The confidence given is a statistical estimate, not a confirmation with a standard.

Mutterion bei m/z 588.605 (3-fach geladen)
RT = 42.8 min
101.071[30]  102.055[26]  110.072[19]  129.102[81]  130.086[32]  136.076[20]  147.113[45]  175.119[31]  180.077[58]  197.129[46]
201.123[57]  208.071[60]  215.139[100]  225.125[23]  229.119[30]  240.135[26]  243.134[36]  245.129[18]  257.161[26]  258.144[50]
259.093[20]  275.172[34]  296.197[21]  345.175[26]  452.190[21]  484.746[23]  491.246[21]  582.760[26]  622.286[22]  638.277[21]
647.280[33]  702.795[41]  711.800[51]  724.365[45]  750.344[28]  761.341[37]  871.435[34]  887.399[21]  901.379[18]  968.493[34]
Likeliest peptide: ELVEEYNHQMSEQK (0.99)
Formula: C74H114N20O28S; Calculated mass: 1762.7832 Da; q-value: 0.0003; Protein match: DUF6673 domain-containing protein (GXM18_27475, A0ABX6JF96); Residues: 84-97; Protein's organism: Blautia producta; Observed mass: 1762.793 Da; Residues whose order the peaks leave open: E1-L2, Y6-N7, S11-E12
Annotated peaks: 147.11 is y1, 275.17 is y2, 491.25 is y4, 622.29 is y5, 750.34 is y6, 887.40 is y7, 582.76 is y9^2, 647.28 is y10^2, 711.80 is y11^2, 761.34 is y12^2, 243.13 is b2, 129.10 is y1-H2O, 130.09 is y1-NH3, 257.16 is y2-H2O, 258.14 is y2-NH3, 638.28 is y10-H2O^2, 702.80 is y11-H2O^2, 225.13 is b2-H2O, 102.06 is a1, 215.14 is a2, 201.12 is int VE-CO, 229.12 is int VE, 259.09 is int EE, 101.07 is immonium Q, 110.07 is immonium H, 136.08 is immonium Y

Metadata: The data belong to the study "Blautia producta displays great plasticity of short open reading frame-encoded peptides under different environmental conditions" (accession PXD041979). Taxonomy: Blautia producta ATCC 27340 = DSM 2950. Proteins were subjected to digestion with trypsin. Fragmentation | HCD.